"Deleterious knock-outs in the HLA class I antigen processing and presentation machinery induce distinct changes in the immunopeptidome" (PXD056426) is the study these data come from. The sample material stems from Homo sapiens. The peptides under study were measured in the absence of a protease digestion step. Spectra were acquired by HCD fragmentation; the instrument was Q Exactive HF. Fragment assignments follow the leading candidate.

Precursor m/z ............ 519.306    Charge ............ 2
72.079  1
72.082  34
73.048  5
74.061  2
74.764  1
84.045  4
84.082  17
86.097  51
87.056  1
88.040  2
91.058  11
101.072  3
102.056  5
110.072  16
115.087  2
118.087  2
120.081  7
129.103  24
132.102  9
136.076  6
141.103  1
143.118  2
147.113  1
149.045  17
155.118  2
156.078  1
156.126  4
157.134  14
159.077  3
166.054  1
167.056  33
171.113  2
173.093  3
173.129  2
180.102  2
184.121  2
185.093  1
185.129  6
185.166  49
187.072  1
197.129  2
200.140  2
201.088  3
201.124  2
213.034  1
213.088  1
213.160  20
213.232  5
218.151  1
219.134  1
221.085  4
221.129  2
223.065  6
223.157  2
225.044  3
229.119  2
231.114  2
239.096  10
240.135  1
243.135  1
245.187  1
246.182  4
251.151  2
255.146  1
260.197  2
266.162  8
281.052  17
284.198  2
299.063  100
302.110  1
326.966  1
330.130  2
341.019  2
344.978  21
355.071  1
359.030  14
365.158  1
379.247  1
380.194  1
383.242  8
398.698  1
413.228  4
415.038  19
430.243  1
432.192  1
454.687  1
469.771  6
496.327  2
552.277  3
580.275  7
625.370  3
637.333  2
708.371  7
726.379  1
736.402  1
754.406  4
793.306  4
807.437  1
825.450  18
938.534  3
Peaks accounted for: 118.087 = y1 +V; 246.182 = y2 +K; 383.242 = y3 +H; 496.327 = y4 +L; 625.370 = y5 +E; 754.406 = y6 +E; 825.450 = y7 +A; 413.228 = y7²⁺; 938.534 = y8 +L; 469.771 = y8²⁺; 213.160 = b2 +VL; 284.198 = b3 +A; 736.402 = y6-H2O; 807.437 = y7-H2O; 185.166 = a2; 330.130 = internal AEE; 379.247 = internal LHK; 380.194 = internal ELH; 72.082 = imm V; 84.045 = imm E-H2O; 84.082 = imm K-NH3; 86.097 = imm L/I; 102.056 = imm E; 110.072 = imm H
Candidate: VLAEELHKV (99%)
Modifications: none | Monoisotopic mass: 1036.5917 Da | Explained intensity: 37% | Source protein: Kinectin (KTN1, Q86UP2) | Residues: 600-608 | Taxon: Homo sapiens | Residues whose order the peaks leave open: none